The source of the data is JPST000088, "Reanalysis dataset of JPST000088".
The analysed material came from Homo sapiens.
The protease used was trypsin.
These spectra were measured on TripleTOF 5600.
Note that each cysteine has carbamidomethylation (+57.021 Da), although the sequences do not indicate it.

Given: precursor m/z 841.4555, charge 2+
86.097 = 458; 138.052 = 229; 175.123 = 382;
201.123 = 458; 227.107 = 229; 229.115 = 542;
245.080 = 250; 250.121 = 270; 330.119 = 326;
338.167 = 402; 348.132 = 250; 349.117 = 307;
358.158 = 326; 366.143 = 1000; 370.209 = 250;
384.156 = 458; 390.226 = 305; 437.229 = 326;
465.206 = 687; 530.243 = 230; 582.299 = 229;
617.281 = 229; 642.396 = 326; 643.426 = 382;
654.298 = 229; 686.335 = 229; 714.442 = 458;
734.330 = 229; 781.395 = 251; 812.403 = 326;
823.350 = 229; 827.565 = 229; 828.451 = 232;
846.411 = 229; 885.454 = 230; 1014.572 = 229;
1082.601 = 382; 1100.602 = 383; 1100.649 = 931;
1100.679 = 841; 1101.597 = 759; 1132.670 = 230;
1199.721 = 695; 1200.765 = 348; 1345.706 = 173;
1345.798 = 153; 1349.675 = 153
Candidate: [-17.0265]-QNGTVVGTDIAELLLR
Chance of being right: 0.90
Modified residues: cyclisation to pyroglutamate on the N-terminus | Monoisotopic mass: 1680.9046 Da | Bond coverage: 5 of 15 | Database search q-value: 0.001 | From protein: Protein transport protein Sec16A (SEC16A, O15027) | Residues: 1547-1562 | Neutral mass: 1680.896 Da | Order taken from the database: Q1-T4, G7-A11, E12-L15
Peaks accounted for: Imm-L/I = 86.097, y1 = 175.123, b4-H2O = 366.143, b4 = 384.156, b6 = 582.299, y5 = 643.426, y10 = 1100.649, y11 = 1199.721